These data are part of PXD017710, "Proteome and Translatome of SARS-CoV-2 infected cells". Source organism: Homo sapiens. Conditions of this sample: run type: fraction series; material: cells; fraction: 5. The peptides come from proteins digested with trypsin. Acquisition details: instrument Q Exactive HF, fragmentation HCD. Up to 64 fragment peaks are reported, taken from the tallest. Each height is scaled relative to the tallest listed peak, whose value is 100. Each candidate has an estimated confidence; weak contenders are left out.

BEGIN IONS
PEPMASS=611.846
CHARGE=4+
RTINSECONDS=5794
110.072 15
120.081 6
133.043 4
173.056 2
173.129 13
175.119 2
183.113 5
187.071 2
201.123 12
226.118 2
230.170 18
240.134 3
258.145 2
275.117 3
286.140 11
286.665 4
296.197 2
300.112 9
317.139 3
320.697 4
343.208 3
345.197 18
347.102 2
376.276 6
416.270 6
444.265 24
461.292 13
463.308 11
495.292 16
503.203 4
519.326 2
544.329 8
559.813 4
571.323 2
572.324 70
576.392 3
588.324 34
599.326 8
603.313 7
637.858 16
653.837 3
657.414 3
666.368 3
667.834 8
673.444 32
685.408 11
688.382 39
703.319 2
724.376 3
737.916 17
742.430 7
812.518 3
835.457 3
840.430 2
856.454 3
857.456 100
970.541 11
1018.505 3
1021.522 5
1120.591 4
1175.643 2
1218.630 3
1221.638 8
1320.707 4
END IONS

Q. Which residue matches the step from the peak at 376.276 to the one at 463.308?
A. They sit 87.032 apart, and that matches serine (S) (residue mass 87.032).

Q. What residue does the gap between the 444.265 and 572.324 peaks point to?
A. Observed difference: 128.059. Matching residue: glutamine (Q). Residue mass: 128.059.

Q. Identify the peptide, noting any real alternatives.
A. [TMT6plex]-DVQIGDIVTVGEC[Carbamidomethyl]RPLSK[TMT6plex] 99%

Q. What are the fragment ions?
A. b6 = 857.456; b3 = 572.324; y10++ = 688.382; y8++ = 588.324; y4 = 673.444; b2 = 444.265; b1 = 345.197; tag ion = 230.170; y11++ = 737.916; y9++ = 637.858; y6++ = 495.292; int VT-CO = 173.129; int VT = 201.123; b4 = 685.408; int IGD = 286.140; b7 = 970.541; y2 = 463.308; a3 = 544.329; b5 = 742.430; a2 = 416.270; y1 = 376.276; int VT-H2O = 183.113; imm. C(cam) = 133.043; y7++ = 559.813; int GEC[Carbamidomethyl]R = 503.203; a4 = 657.414; y3 = 576.392; y5-NH3 = 812.518; int C[Carbamidomethyl]R = 317.139; int TVG-H2O = 240.134; b6-NH3 = 840.430; int GEC[Carbamidomethyl] = 347.102; y8 = 1175.643; int GE = 187.071; int TVG = 258.145; int GD = 173.056

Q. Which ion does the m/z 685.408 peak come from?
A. Identity of m/z 685.408: b4 - the first 4 residues (DVQI), charge 1+.